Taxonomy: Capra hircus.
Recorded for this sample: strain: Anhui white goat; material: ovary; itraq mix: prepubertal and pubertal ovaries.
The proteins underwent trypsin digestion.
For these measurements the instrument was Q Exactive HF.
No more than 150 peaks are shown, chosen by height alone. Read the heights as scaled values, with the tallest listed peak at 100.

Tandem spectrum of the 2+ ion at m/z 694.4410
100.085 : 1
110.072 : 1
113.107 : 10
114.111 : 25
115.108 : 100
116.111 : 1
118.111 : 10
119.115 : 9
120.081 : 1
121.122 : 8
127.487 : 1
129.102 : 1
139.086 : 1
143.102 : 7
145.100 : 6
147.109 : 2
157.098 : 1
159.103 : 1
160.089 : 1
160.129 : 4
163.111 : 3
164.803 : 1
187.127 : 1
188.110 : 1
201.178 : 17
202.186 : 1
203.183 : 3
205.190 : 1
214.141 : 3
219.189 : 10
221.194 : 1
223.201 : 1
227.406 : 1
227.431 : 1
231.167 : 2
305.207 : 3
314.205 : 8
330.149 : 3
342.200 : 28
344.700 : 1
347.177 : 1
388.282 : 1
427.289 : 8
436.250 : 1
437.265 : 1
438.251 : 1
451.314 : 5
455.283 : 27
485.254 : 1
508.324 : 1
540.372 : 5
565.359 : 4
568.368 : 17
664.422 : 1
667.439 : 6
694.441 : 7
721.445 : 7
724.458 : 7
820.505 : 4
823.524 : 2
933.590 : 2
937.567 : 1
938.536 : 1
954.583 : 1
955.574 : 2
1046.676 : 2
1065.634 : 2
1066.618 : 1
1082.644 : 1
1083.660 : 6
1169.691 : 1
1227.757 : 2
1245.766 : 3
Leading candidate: [iTRAQ8plex]-FLVSVSK[iTRAQ8plex] (0.80) or other (0.20)
Assignments: reporter at 115.108, reporter at 114.111, reporter at 118.111, reporter at 113.107, reporter at 119.115, reporter at 121.122, y4 at 724.458, precursor^2 at 694.441, y1 at 451.314, b2 at 565.359, y5 at 823.524, b6 at 937.567, reporter at 116.111, b3 at 664.422